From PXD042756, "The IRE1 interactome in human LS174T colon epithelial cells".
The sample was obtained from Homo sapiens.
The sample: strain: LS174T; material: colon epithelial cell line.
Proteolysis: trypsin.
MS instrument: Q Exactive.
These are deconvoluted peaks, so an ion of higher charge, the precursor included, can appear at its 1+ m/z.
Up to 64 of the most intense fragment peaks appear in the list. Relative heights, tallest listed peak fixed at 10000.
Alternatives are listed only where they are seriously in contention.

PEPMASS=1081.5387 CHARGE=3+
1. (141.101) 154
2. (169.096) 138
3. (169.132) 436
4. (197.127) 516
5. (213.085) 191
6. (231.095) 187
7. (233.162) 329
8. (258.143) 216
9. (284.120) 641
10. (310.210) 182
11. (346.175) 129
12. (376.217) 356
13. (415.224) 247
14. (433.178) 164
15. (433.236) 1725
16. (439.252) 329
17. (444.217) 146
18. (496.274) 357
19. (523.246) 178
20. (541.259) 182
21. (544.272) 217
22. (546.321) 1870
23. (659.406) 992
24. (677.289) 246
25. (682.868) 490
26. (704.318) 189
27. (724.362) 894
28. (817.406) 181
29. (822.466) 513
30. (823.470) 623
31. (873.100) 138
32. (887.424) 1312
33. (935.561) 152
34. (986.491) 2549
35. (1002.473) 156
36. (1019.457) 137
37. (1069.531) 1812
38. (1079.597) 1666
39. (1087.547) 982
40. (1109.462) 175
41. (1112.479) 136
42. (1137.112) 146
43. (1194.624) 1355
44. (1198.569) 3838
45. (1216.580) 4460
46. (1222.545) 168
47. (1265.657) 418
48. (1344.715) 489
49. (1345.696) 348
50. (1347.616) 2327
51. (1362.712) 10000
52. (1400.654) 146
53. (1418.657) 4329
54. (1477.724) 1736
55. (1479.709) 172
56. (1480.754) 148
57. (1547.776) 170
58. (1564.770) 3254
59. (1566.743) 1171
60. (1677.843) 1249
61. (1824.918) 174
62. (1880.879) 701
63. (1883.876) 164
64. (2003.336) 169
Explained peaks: 376.217 (y3 +TQK), 433.236 (y4 +G), 546.321 (y5 +L), 659.406 (y6 +I), 822.466 (y7 +Y), 935.561 (y8 +L), 1079.597 (y10 +GS), 1194.624 (y11 +D), 1265.657 (y12 +A), 1362.712 (y13 +P), 1477.724 (y14 +D), 1564.770 (y15 +S), 1677.843 (y16 +L), 1824.918 (y17 +F), 197.127 (b2 +PV), 310.210 (b3 +I), 439.252 (b4 +E), 496.274 (b5 +G), 724.362 (b7 +PM), 887.424 (b8 +Y), 986.491 (b9 +V), 1087.547 (b10 +T), 1216.580 (b11 +E), 1347.616 (b12 +M), 1418.657 (b13 +A), 1880.879 (b17), 258.143 (y2-NH3), 415.224 (y4-H2O), 1344.715 (y13-H2O), 1345.696 (y13-NH3), 1069.531 (b10-H2O), 1198.569 (b11-H2O), 1400.654 (b13-H2O), 169.132 (a2), 141.101 (PA-CO internal), 169.096 (PA internal), 213.085 (DP internal), 231.095 (TE internal), 284.120 (EGP internal), 541.259 (PADGSL internal)
Possible identities:
1. PVIEGPMYVTEMAFLSDPADGSLYILGTQK, almost certain
Theoretical neutral mass: 3241.5927 Da
Precursor mass error: +0.5 ppm
Matched intensity: 90%
Backbone bonds with an ion: 24 of 29
Cleavage: one end was not made by the enzyme